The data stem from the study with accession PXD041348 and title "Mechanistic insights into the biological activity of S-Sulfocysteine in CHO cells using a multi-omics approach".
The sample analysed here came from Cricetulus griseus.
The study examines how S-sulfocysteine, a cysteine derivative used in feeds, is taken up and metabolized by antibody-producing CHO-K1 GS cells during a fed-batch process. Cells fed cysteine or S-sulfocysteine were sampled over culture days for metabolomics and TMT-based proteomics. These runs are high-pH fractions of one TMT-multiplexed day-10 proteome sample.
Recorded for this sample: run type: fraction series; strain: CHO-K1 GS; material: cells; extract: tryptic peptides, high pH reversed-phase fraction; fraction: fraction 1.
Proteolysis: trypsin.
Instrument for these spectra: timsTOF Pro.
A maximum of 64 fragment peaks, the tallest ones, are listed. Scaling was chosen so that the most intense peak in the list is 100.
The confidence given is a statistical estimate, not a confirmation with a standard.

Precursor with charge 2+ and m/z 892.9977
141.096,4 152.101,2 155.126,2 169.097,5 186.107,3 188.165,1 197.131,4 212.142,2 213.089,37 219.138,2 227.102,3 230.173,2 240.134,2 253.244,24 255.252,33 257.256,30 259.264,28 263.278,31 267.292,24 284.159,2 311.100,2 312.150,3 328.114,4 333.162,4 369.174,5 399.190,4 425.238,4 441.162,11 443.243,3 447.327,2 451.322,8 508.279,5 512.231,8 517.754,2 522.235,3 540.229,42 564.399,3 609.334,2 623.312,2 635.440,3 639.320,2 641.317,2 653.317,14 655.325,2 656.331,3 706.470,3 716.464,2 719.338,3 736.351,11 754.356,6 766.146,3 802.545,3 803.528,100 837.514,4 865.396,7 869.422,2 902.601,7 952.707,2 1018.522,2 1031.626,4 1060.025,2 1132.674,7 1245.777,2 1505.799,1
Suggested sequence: [Acetyl]-ADPDVLTEVPAALK[TMTpro]
Posterior probability: 0.99
Alternatives: nothing close
Elemental formula: C74[13C]7H134N16[15N]2O26
Precursor error: -4.7 ppm
Intensity explained: 46%
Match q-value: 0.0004
Neutral mass: 1783.981 Da
Labelled peaks: {"y1": 451.322, "y2": 564.399, "y3": 635.440, "y4": 706.470, "y5": 803.528, "y6": 902.601, "y7": 1031.626, "y8": 1132.674, "y9": 1245.777, "b4": 441.162, "b5": 540.229, "b6": 653.317, "b7": 754.356, "b7-18": 736.351, "b8-18": 865.396, "a5": 512.231, "internal PA": 169.097, "internal PAA": 240.134, "internal DPD": 328.114, "internal PDVL": 425.238, "internal PDVLTE": 655.325}